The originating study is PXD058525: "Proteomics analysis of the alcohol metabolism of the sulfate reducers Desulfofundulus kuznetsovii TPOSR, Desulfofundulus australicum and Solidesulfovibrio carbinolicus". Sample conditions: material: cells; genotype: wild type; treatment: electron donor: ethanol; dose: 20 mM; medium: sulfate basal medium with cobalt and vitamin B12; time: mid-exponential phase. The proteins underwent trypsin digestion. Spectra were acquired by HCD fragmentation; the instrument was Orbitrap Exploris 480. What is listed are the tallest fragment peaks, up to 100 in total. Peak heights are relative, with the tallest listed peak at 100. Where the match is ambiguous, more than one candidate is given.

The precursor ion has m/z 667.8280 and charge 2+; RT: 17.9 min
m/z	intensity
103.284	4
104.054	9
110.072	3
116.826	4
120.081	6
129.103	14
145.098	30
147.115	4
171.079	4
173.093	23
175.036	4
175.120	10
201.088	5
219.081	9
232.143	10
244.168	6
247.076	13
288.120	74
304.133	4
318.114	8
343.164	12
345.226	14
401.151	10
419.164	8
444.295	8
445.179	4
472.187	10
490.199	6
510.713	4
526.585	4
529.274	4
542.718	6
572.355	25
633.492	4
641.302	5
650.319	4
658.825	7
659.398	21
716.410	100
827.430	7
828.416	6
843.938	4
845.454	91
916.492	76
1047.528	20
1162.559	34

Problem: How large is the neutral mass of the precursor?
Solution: Result 1333.641 Da; calc: (m/z − 1.00728) × 2.

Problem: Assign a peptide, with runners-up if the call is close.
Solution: TADMAEGSGAVLGR
Conf.: very high, 99%

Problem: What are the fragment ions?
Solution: 175.120 [y1 +R] | 232.143 [y2 +G] | 345.226 [y3 +L] | 444.295 [y4 +V] | 572.355 [y6 +GA] | 716.410 [y8 +GS] | 845.454 [y9 +E] | 916.492 [y10 +A] | 1047.528 [y11 +M] | 1162.559 [y12 +D] | 173.093 [b2 +TA] | 288.120 [b3 +D] | 419.164 [b4 +M] | 490.199 [b5 +A] | 401.151 [b4-H2O] | 472.187 [b5-H2O] | 145.098 [a2] | 658.825 [prec-H2O 2+] | 201.088 [int AE] | 219.081 [int DM-CO] | 247.076 [int DM] | 318.114 [int ADM] | 104.054 [imm. M]

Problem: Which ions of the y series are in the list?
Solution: y1, y2, y3, y4, y6, y8, y9, y10, y11 and y12.

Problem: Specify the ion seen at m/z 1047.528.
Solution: The ion y11 gives the peak at m/z 1047.528; it corresponds to the last 11 residues (MAEGSGAVLGR), charge 1+.